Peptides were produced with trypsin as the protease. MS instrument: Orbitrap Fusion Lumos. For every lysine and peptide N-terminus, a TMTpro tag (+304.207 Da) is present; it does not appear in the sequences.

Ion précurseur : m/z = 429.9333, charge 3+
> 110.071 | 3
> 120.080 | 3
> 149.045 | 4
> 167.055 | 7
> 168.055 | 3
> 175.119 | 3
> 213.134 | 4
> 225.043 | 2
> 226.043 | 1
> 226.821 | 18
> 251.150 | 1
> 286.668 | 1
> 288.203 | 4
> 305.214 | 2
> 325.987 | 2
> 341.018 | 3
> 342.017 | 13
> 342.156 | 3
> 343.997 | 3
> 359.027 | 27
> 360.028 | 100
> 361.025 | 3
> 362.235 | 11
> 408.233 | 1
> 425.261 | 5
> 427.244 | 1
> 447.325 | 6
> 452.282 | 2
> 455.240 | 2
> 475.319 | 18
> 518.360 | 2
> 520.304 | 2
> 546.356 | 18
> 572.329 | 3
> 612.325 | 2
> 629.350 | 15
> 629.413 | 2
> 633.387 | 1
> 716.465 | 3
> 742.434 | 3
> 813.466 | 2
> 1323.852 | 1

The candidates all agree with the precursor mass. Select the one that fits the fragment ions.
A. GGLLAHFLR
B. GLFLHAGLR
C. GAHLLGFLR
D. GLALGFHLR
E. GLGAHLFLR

Select D (GLALGFHLR). The b and y ions that match come to 6 for A, 5 for B, 3 for C, 13 for D and 5 for E.

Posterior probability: 99%
Marked peaks: b3 (546.356) | b2 (475.319) | y5 (629.350) | b1 (362.235) | a2 (447.325) | y3 (425.261) | y3(2+) (213.134) | y2 (288.203) | y6 (742.434) | F immonium (120.080) | y1 (175.119) | H immonium (110.071) | y4 (572.329) | b5 (716.465) | internal GFH (342.156) | a3 (518.360) | y7 (813.466) | internal LGFH (455.240) | tag ion (305.214) | y5-NH3 (612.325) | y4(2+) (286.668) | y3-NH3 (408.233)